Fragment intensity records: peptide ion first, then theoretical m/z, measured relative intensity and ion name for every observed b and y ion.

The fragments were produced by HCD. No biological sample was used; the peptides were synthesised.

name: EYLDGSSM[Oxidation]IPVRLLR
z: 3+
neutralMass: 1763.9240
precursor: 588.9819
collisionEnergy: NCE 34
MZ: [175.119, 293.113, 377.258, 401.287, 433.800, 507.318, 550.834, 594.350, 622.861, 680.374, 736.916, 753.509, 818.448]
I: [0.242, 0.242, 0.088, 0.022, 0.044, 0.033, 0.165, 0.132, 0.923, 1.000, 0.428, 0.044, 0.022]
label: ["y1", "b2", "y6^2", "y3", "y7^2", "y8^2", "y9^2", "y10^2", "y11^2", "y12^2", "y13^2", "y6", "y14^2"]

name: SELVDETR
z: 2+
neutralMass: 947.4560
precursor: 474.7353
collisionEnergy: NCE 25
MZ: [175.119, 217.082, 276.167, 310.156, 330.166, 366.698, 405.209, 429.234, 520.236, 619.305, 732.389, 861.431]
I: [0.020, 1.000, 0.110, 0.020, 0.400, 0.100, 0.120, 0.050, 0.770, 0.840, 0.980, 0.010]
label: ["y1", "b2", "y2", "y5^2", "b3", "y6^2", "y3", "b4", "y4", "y5", "y6", "y7"]

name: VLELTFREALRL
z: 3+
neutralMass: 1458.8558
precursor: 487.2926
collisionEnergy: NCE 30
MZ: [132.102, 213.160, 452.772, 472.324, 503.296, 559.838, 601.367, 624.359, 680.901]
I: [0.040, 0.090, 0.020, 0.020, 0.100, 0.200, 0.010, 1.000, 0.460]
label: ["y1", "b2", "y7^2", "y4", "y8^2", "y9^2", "y5", "y10^2", "y11^2"]

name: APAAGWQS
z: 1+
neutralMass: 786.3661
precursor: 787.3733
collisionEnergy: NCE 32
MZ: [169.097, 234.108, 240.134, 311.171, 368.193, 420.188, 548.246, 554.272, 682.331, 716.336]
I: [0.440, 0.550, 1.000, 0.570, 0.570, 0.140, 0.220, 0.900, 0.600, 0.370]
label: ["b2", "y2", "b3", "b4", "b5", "y3", "y5", "b6", "b7", "y7"]

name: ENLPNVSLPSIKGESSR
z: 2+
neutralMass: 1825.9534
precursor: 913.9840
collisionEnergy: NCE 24
MZ: [244.093, 535.247, 735.899, 792.441, 849.463, 960.511, 1160.627, 1470.791]
I: [0.167, 0.083, 1.000, 0.167, 0.083, 0.500, 0.250, 0.167]
label: ["b2", "y5", "y14^2", "y15^2", "y16^2", "y9", "y11", "y14"]

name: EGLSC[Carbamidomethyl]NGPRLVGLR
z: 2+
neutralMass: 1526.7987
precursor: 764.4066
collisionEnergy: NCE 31
MZ: [175.119, 187.071, 288.203, 300.155, 345.224, 405.769, 434.280, 444.293, 491.301, 557.377, 614.833, 671.375, 699.885, 1141.626, 1183.589, 1240.610, 1353.694]
I: [0.677, 0.097, 0.032, 0.032, 0.194, 0.032, 0.065, 0.129, 0.065, 0.097, 0.065, 0.065, 1.000, 0.065, 0.097, 0.065, 0.226]
label: ["y1", "b2", "y2", "b3", "y3", "y7^2", "y8^2", "y4", "y9^2", "y5", "y11^2", "y12^2", "y13^2", "y10", "b11", "b12", "b13"]

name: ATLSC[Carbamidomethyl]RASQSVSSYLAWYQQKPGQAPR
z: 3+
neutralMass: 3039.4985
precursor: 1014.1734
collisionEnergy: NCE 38
MZ: [175.119, 272.172, 343.209, 373.208, 528.289, 531.753, 625.342, 689.340, 753.437, 760.377, 847.409, 881.495, 1009.554, 1062.500, 1161.568, 1172.617, 1335.632, 1358.696, 1429.734, 1498.695, 1682.817]
I: [0.390, 0.230, 0.100, 0.040, 0.080, 0.060, 1.000, 0.070, 0.240, 0.050, 0.110, 0.200, 0.240, 0.090, 0.070, 0.290, 0.070, 0.150, 0.130, 0.090, 0.070]
label: ["y1", "y2", "y3", "b4", "y5", "b10^2", "y6", "b6", "y7", "b7", "b8", "y8", "y9", "b10", "b11", "y10", "b13", "y11", "y12", "b14", "b16"]

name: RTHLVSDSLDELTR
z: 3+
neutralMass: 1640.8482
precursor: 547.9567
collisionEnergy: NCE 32
MZ: [175.119, 198.111, 254.653, 258.156, 276.167, 304.187, 347.703, 389.251, 395.215, 405.217, 448.733, 508.299, 518.293, 562.788, 607.367, 633.320, 746.404, 809.426, 833.436, 896.458, 948.463, 1035.495, 1134.564]
I: [0.120, 0.110, 0.530, 0.030, 0.080, 0.250, 0.130, 0.190, 0.980, 0.340, 0.270, 0.700, 0.350, 0.060, 0.210, 1.000, 0.270, 0.180, 0.400, 0.190, 0.230, 0.860, 0.120]
label: ["y1", "b3^2", "b4^2", "b2", "y2", "b5^2", "b6^2", "y3", "b3", "b7^2", "b8^2", "b4", "y4", "b10^2", "b5", "y5", "y6", "b7", "y7", "b8", "y8", "y9", "y10"]

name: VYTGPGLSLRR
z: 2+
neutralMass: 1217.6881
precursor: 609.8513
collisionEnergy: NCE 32
MZ: [175.119, 263.139, 331.220, 364.187, 399.751, 428.262, 444.304, 478.785, 522.795, 531.336, 560.317, 644.420, 688.366, 701.442, 798.494, 855.516, 956.564, 1044.584, 1119.627]
I: [0.820, 0.690, 0.030, 0.130, 0.370, 0.540, 0.040, 1.000, 0.030, 0.050, 0.730, 0.040, 0.020, 0.030, 0.170, 0.240, 0.340, 0.310, 0.040]
label: ["y1", "b2", "y2", "b3", "y7^2", "y8^2", "y3", "y9^2", "b10^2", "y4", "y10^2", "y5", "b7", "y6", "y7", "y8", "y9", "b10", "y10"]

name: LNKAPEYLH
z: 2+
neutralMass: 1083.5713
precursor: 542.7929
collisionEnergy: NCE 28
MZ: [156.077, 228.134, 269.161, 356.229, 427.266, 429.229, 432.224, 486.251, 658.320, 729.357, 816.425, 857.452, 929.509]
I: [0.460, 0.180, 0.090, 0.160, 0.380, 0.440, 0.090, 0.250, 1.000, 0.540, 0.080, 0.280, 0.130]
label: ["y1", "b2", "y2", "b3", "b4", "y7^2", "y3", "y8^2", "y5", "y6", "b7", "y7", "b8"]

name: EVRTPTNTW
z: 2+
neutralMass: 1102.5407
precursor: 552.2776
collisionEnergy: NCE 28
MZ: [205.097, 229.118, 306.145, 385.219, 399.709, 420.188, 450.233, 486.267, 618.288, 684.367, 719.336, 798.410, 875.437, 899.458]
I: [1.000, 0.050, 0.670, 0.120, 0.080, 0.030, 0.410, 0.140, 0.060, 0.240, 0.030, 0.580, 0.100, 0.700]
label: ["y1", "b2", "y2", "b3", "b7^2", "y3", "b8^2", "b4", "y5", "b6", "y6", "b7", "y7", "b8"]